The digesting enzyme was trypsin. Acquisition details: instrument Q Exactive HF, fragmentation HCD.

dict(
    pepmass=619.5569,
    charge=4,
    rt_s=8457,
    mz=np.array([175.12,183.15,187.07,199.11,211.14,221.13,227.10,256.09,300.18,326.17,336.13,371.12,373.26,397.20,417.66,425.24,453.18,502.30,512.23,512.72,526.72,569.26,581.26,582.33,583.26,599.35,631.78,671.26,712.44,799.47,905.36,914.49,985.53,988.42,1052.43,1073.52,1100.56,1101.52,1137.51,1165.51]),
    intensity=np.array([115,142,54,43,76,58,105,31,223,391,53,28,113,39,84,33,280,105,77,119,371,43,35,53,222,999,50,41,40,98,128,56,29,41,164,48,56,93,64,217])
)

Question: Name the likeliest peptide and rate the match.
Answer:
1. HRDM(ox)DYAFLPIDADSIPEVVR (very high, 99%)

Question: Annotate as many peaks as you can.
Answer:
mz,ion
175.12,y_1
183.15,internal-LP-CO
187.07,internal-DA
199.11,internal-PE-CO
211.14,internal-LP
227.10,internal-PE
300.18,y_5^2+
326.17,internal-PID
336.13,b_5^2+
373.26,y_3
417.66,b_6^2+
425.24,internal-PEVV
453.18,b_7^2+
502.30,y_4
512.23,internal-PIDAD
526.72,b_8^2+
582.33,y_5-NH3
583.26,b_9^2+
599.35,y_5
631.78,b_10^2+
671.26,b_5
712.44,y_6
799.47,y_7
905.36,b_7
914.49,y_8
985.53,y_9
1052.43,b_8
1100.56,y_10
1101.52,b_19^2+
1137.51,a_9
1165.51,b_9

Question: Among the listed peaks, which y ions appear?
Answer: y1, y3, y4, y5, y6, y7, y8, y9 and y10.